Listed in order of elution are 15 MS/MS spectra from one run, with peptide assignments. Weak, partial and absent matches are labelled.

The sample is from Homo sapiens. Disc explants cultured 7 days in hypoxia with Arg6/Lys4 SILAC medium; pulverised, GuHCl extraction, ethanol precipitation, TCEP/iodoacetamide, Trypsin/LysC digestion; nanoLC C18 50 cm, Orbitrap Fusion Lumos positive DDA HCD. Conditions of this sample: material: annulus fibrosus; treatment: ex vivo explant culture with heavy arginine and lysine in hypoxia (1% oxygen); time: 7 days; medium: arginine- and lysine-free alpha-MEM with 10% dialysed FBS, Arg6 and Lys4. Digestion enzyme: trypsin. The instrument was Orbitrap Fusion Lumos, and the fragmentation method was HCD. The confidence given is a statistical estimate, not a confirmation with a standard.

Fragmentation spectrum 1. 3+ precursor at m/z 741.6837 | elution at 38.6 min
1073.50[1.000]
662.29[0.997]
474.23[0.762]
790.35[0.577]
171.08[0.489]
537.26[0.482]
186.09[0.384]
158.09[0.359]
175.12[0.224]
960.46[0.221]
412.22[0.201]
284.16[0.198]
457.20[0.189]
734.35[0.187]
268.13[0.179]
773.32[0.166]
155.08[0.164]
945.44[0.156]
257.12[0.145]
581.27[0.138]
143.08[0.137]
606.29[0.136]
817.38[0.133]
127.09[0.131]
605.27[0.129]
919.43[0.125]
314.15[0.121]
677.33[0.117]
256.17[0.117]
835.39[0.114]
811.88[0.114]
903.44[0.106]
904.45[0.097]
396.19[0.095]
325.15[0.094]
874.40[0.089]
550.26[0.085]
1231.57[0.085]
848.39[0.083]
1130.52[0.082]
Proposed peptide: GSPGPSGTPGDTGPPGLQGMP[Oxidation]GER as its M+1 isotope
Reliability: 0.90
Cleavages seen: 8 of 23 | Protein match: Collagen alpha-2(V) chain (COL5A2, P05997) | Taxon: Homo sapiens
Fragment annotation: 127.09: int. PG-CO, 143.08: int. P[Oxidation]G-CO, 155.08: int. PG, 158.09: y1-NH3, 171.08: int. P[Oxidation]G, 175.12: y1, 186.09: int. QG, 396.19: b5, 457.20: y4-NH3, 474.23: y4, 605.27: y5, 662.29: y6, 773.32: y7-NH3, 790.35: y7, 903.44: y8, 960.46: y9

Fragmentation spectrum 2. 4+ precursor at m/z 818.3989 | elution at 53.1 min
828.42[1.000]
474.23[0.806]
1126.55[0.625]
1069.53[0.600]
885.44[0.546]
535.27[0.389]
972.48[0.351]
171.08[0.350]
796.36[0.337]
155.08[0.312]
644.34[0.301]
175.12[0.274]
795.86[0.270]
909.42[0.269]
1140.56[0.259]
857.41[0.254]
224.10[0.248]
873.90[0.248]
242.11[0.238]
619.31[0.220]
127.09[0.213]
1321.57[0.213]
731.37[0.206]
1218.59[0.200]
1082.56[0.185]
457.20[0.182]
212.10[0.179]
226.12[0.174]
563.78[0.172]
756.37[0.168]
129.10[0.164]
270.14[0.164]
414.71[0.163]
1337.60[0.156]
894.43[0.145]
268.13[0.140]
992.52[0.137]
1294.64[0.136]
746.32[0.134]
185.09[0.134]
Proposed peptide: unassigned

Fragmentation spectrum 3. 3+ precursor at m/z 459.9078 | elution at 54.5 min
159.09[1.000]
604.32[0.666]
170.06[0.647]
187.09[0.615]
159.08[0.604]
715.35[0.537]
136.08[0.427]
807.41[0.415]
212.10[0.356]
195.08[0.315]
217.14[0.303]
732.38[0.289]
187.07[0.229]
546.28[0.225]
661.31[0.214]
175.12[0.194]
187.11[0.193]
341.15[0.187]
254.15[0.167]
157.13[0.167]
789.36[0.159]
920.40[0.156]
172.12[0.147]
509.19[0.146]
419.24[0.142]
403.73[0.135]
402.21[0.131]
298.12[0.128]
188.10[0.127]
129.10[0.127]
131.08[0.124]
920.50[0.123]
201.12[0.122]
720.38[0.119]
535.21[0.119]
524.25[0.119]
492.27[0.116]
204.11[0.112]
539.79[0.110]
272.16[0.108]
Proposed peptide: GALSELSDLHAHK
Reliability: 0.85
Cleavages seen: 4 of 12 | Protein match: Hemoglobin subunit alpha (HBA, P01966) | Taxon: Bos taurus
Fragment annotation: 129.10: y1-H2O, 492.27: y4, 720.38: y6, 807.41: y7, 920.50: y8

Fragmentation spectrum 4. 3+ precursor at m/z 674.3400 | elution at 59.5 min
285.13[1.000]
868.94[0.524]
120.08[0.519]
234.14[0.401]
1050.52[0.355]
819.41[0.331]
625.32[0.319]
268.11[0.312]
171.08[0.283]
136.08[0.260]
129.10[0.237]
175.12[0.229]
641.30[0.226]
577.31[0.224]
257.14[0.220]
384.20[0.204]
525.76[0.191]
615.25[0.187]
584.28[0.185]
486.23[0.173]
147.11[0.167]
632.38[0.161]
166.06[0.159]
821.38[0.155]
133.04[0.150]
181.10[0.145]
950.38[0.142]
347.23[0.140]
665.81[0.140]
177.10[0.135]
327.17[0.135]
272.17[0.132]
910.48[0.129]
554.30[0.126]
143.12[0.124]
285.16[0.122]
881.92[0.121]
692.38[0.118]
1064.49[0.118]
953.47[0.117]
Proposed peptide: FHVDRN[Deamidated]QLSSYPSAALSK
Reliability: 0.50
Runners-up: FHVDRNQ[Deamidated]LSSYPSAALSK 0.20
The doubt is over which residue is modified.
Fragment annotation (top candidate): 120.08: imm(F), 129.10: y1-H2O, 136.08: imm(Y), 147.11: y1, 234.14: y2, 257.14: a2, 285.13: b2, 327.17: int. PSAA, 347.23: y3, 384.20: b3, 486.23: int. VDRN[Deamidated], 584.28: b10-H2O 2+, 625.32: y17 3+, 665.81: b11-H2O 2+, 819.41: y15 2+, 868.94: y16 2+

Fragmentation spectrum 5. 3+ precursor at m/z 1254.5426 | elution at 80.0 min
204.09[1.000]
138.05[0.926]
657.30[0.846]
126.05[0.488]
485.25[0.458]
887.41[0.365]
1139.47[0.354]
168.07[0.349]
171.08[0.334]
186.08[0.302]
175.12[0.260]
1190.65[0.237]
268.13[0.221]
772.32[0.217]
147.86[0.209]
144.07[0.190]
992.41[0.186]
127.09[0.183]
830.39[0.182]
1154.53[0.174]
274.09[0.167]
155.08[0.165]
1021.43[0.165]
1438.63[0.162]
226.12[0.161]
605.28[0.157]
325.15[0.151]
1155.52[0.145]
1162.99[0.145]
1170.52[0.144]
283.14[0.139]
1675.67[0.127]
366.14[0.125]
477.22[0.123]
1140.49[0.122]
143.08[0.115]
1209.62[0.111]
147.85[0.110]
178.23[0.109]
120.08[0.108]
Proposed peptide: GPQGHQGPAGPP[Oxidation]GP[Oxidation]P[Oxidation]GP[Oxidation]P[Oxidation]GPP[Oxidation]GVSGGGYDFGYDGDFYR
Reliability: 0.30
Fragment annotation: 120.08: imm(F), 127.09: a2, 143.08: int. P[Oxidation]G-CO, 155.08: b2, 171.08: int. P[Oxidation]G, 175.12: y1, 226.12: int. PQ, 268.13: int. GPP[Oxidation], 283.14: b3, 325.15: int. GPP[Oxidation]G, 477.22: b5, 485.25: y3, 605.28: b6, 657.30: y5, 772.32: y6, 830.39: b9, 887.41: b10, 992.41: y8, 1021.43: y19 2+, 1139.47: y9, 1154.53: b13, 1162.99: y22 2+, 1675.67: y15

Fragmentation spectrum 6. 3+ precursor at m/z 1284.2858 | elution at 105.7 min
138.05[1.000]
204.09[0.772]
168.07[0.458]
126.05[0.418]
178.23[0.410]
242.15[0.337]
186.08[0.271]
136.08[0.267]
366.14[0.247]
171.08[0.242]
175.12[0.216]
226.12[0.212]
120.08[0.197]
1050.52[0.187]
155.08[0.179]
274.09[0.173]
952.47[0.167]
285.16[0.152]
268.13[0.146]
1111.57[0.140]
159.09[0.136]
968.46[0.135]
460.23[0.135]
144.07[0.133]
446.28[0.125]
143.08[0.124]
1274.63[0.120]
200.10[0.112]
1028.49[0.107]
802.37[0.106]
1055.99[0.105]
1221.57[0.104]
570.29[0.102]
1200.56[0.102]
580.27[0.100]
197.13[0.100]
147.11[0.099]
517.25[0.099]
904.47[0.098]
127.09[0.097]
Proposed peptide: AAVYQPQPH[Carbamidomethyl]PQPPPYGHC[Carbamidomethyl]VTDSGVVYSVGMQWLK
Reliability: 0.25
Fragment annotation: 136.08: imm(Y), 143.08: b2, 147.11: y1, 159.09: imm(W), 242.15: b3, 446.28: y3, 1111.57: y9, 1274.63: b11

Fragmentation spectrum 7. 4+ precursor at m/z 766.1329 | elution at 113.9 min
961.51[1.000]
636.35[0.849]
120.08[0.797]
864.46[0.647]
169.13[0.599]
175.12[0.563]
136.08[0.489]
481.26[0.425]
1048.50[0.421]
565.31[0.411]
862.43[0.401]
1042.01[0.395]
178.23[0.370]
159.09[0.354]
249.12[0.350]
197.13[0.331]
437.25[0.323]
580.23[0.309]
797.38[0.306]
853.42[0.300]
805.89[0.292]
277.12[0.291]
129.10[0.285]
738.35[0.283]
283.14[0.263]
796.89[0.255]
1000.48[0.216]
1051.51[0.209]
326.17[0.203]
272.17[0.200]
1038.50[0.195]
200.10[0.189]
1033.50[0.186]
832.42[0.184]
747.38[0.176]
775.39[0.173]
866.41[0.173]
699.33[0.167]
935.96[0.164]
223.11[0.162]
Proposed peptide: EFVGNWN[Deamidated]KNAVHVNLFETPVEAQYVR
Reliability: 0.30
Runners-up: EFVGN[Deamidated]WNKNAVHVNLFETPVEAQYVR 0.25; EFVGNWNKN[Deamidated]AVHVNLFETPVEAQYVR 0.25
The doubt is over which residue is modified.
Protein match: Lactadherin (MFGE8, Q08431) | Taxon: Homo sapiens
Fragment annotation (top candidate): 120.08: imm(F), 136.08: imm(Y), 159.09: imm(W), 169.13: int. PV-CO, 175.12: y1, 197.13: int. PV, 200.10: int. AQ, 249.12: a2, 277.12: b2, 326.17: int. PVE, 437.25: y3, 481.26: y8 2+, 565.31: y4, 636.35: y5, 699.33: b12 2+, 747.38: y6-H2O, 796.89: b14-H2O 2+, 797.38: b14-H2O 2+ isotope, 805.89: b14 2+, 853.42: b15-H2O 2+, 862.43: b15 2+, 864.46: y7, 935.96: b16 2+, 961.51: y8, 1000.48: b17 2+, 1042.01: b18-H2O 2+

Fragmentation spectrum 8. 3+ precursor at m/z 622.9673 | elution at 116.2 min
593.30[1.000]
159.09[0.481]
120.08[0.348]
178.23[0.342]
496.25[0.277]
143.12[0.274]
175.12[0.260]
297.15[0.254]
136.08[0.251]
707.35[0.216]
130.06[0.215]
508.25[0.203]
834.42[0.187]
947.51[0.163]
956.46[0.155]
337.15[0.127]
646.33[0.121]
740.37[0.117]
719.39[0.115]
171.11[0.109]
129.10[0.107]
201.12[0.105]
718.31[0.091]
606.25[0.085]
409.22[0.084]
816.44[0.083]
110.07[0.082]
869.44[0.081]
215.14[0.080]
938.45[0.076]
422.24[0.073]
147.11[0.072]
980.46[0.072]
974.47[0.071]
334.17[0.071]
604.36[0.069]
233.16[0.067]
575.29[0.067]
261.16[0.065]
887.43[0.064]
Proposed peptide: TW[Dioxidation]GLHLFSWNPSYAR
Reliability: 0.85
Cleavages seen: 8 of 14 | Protein match: Lactadherin (MFGE8, Q08431) | Taxon: Homo sapiens
Fragment annotation: 110.07: imm(H), 120.08: imm(F), 136.08: imm(Y), 143.12: int. GL-CO, 159.09: imm(W), 171.11: int. GL, 175.12: y1, 233.16: int. LF-CO, 261.16: int. LF, 297.15: y5 2+, 409.22: y3, 496.25: y4, 575.29: y5-H2O, 593.30: y5, 707.35: y6, 740.37: b6, 887.43: b7, 956.46: b8-H2O, 974.47: b8, 980.46: y8

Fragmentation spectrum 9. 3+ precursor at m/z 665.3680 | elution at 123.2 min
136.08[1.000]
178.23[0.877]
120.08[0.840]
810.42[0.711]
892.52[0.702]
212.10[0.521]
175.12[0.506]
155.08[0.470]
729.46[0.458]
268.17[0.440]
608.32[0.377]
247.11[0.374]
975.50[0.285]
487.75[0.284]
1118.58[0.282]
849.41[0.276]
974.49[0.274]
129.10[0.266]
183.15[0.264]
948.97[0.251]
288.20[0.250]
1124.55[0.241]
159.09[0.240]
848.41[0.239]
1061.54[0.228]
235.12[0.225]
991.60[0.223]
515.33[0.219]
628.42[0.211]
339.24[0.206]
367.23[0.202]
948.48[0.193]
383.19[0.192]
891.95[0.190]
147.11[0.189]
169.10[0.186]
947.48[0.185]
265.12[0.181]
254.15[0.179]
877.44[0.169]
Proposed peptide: VSGLTPGVEYVYTIQVLR
Reliability: 0.90
Cleavages seen: 7 of 17 | Protein match: Fibronectin (FN1, P02751) | Taxon: Homo sapiens
Fragment annotation: 136.08: imm(Y), 169.10: b2-H2O, 175.12: y1, 254.15: int. PGV, 288.20: y2, 383.19: int. PGVE, 515.33: y4, 628.42: y5, 729.46: y6, 892.52: y7, 991.60: y8

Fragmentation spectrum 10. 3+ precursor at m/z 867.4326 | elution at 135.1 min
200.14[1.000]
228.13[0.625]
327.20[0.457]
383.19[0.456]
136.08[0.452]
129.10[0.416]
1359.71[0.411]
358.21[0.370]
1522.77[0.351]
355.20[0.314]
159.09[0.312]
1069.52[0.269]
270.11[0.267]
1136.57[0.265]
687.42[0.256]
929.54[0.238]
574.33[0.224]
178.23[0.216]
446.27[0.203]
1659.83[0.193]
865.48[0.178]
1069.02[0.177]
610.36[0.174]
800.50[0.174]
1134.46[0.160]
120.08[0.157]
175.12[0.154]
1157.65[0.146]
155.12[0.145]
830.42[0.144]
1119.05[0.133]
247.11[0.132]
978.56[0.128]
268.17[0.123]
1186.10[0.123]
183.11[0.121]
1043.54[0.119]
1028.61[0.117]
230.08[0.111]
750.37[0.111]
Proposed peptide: NLVWN[Deamidated]AGALHYSDEVEIIQGLTR as its M+1 isotope
Reliability: 0.35
Fragment annotation: 136.08: imm(Y), 159.09: imm(W), 175.12: y1, 200.14: a2, 228.13: b2, 327.20: b3, 446.27: y4, 574.33: y5, 687.42: y6, 800.50: y7, 830.42: y14 2+, 929.54: y8, 1028.61: y9, 1069.02: b19-NH3 2+, 1069.52: b19-NH3 2+ isotope, 1157.65: y10, 1359.71: y12, 1522.77: y13, 1659.83: y14

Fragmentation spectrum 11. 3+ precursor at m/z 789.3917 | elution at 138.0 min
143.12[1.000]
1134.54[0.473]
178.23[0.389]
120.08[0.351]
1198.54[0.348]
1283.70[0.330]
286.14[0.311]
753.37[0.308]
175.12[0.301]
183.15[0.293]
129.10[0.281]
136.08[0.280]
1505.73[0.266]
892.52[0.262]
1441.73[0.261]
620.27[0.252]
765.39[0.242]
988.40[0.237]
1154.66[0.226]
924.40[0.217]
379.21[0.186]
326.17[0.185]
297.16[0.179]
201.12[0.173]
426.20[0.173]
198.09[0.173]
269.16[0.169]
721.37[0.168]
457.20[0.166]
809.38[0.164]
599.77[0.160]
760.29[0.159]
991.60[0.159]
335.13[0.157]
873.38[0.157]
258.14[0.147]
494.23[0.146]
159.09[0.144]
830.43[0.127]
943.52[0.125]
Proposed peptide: [Carbamidomethyl]-LDGNYLKPPIPLDLMM[Oxidation]C[Carbamidomethyl]FR
Reliability: 0.45
Runners-up: [Carbamidomethyl]-LDGNYLKPPIPLDLM[Oxidation]MC[Carbamidomethyl]FR 0.25
The doubt is over which residue is modified.
Fragment annotation (top candidate): 120.08: imm(F), 136.08: imm(Y), 143.12: a1, 175.12: y1, 258.14: a2, 286.14: b2, 326.17: int. PLD, 335.13: int. GNY, 457.20: b4, 599.77: y9 2+, 620.27: b5, 721.37: y12-CH4SO 2+, 753.37: y12 2+, 760.29: y5, 809.38: y6-CH4SO, 873.38: y6, 924.40: y7-CH4SO, 988.40: y7, 1134.54: y9-CH4SO, 1198.54: y9, 1441.73: y12-CH4SO, 1505.73: y12

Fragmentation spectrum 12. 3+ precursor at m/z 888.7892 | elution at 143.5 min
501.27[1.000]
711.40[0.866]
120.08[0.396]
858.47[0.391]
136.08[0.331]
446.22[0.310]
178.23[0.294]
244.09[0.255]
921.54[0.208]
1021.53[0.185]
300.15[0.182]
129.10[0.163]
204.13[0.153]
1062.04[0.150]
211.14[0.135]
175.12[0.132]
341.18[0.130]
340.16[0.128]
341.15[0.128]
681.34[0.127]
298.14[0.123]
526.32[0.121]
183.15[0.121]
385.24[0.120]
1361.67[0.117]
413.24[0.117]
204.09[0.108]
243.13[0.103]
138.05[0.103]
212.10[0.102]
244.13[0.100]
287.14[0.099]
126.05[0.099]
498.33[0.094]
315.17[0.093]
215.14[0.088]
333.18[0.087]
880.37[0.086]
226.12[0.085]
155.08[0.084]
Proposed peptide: LEGLLLGYGSNVSPN[Deamidated]QYFPLPAEGK
Reliability: 0.65
Runners-up: LEGLLLGYGSNVSPNQ[Deamidated]YFPLPAEGK 0.25
The doubt is over which residue is modified.
Protein match: Target of Nesh-SH3 (ABI3BP, Q7Z7G0) | Taxon: Homo sapiens
Fragment annotation (top candidate): 120.08: imm(F), 129.10: y1-H2O, 136.08: imm(Y), 183.15: int. PL-CO, 204.13: y2, 211.14: int. PL, 215.14: a2, 243.13: b2, 244.09: int. N[Deamidated]Q, 298.14: int. PAE, 300.15: b3, 315.17: y3-H2O, 333.18: y3, 341.15: int. PN[Deamidated]Q, 385.24: a4, 413.24: b4, 498.33: a5, 501.27: y5, 526.32: b5, 681.34: y12 2+, 711.40: y7, 858.47: y8, 1021.53: y9, 1361.67: y12

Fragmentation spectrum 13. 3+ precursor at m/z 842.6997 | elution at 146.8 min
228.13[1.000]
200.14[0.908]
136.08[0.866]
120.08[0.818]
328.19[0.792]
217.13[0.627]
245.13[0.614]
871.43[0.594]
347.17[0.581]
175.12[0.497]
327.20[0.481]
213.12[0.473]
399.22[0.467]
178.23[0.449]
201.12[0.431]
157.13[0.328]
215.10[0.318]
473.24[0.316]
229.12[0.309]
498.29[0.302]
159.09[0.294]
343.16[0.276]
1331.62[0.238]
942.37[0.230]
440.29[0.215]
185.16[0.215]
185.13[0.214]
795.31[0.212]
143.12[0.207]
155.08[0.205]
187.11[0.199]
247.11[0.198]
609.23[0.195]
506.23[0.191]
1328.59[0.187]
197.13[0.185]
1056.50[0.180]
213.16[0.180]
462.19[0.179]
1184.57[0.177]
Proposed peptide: QLEEFLN[Deamidated]QSSPFYFWM[Oxidation]N[Deamidated]GDR
Reliability: 0.55
Runners-up: QLEEFLNQ[Deamidated]SSPFYFWM[Oxidation]N[Deamidated]GDR 0.20
The doubt is over which residue is modified.
Fragment annotation (top candidate): 120.08: imm(F), 136.08: imm(Y), 159.09: imm(W), 175.12: y1, 347.17: y3, 462.19: y4, 609.23: y5, 795.31: y6, 942.37: y7

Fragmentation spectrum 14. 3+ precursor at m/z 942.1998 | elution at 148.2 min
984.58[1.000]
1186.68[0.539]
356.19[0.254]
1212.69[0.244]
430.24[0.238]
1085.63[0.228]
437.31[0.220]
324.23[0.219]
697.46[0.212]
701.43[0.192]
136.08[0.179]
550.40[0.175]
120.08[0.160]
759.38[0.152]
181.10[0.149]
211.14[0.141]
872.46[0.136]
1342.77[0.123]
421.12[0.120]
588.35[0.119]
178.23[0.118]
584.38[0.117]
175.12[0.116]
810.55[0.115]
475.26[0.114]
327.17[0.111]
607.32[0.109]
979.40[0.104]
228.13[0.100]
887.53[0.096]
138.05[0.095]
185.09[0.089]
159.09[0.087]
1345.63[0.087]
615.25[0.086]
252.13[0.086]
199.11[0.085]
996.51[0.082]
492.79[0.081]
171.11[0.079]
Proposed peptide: IPLIIFLTDGEPTAGVTTPSVILSNVR as its M+1 isotope
Reliability: 0.99
Cleavages seen: 16 of 26 | Protein match: Inter-alpha-trypsin inhibitor heavy chain H6 (ITIH6, Q6UXX5) | Taxon: Homo sapiens
Fragment annotation: 120.08: imm(F), 171.11: int. PT-CO, 175.12: y1, 181.10: int. PT-H2O, 185.09: int. PS, 199.11: int. PT, 211.14: b2, 228.13: int. AGV, 324.23: b3, 327.17: int. PTAG, 437.31: b4, 475.26: y4, 492.79: y9 2+, 550.40: b5, 584.38: int. PLIIF, 588.35: y5, 697.46: b6, 701.43: y6, 810.55: b7, 887.53: y8, 984.58: y9, 1085.63: y10, 1186.68: y11, 1212.69: b11, 1342.77: y13

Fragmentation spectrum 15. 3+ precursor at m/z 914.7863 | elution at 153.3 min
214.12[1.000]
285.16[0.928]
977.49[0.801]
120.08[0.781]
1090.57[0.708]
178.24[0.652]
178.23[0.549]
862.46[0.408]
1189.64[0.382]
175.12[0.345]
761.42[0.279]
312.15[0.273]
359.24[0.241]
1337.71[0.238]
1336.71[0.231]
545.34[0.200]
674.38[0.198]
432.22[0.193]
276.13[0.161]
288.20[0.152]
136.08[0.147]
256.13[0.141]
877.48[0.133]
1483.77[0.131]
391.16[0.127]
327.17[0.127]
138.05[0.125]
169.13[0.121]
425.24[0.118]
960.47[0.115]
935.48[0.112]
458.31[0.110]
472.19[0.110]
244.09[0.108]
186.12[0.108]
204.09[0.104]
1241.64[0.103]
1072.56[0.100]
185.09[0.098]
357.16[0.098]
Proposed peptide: [Carbamyl]-AVAFQDC[Carbamidomethyl]PVDLFFVLDTSESVALR
Reliability: 0.85
Cleavages seen: 16 of 23 | Protein match: Collagen alpha-1(VI) chain (COL6A1, P12109) | Taxon: Homo sapiens
Fragment annotation: 120.08: imm(F), 175.12: y1, 186.12: a2, 214.12: b2, 244.09: int. QD, 276.13: int. FQ, 285.16: b3, 288.20: y2, 312.15: int. PVD, 357.16: int. C[Carbamidomethyl]PV, 359.24: y3, 391.16: int. FQD, 425.24: int. PVDL, 432.22: b4, 458.31: y4, 472.19: int. DC[Carbamidomethyl]PV, 545.34: y5, 674.38: y6, 761.42: y7, 862.46: y8, 977.49: y9, 1072.56: y10-H2O, 1090.57: y10, 1189.64: y11, 1336.71: y12, 1337.71: y12 isotope, 1483.77: y13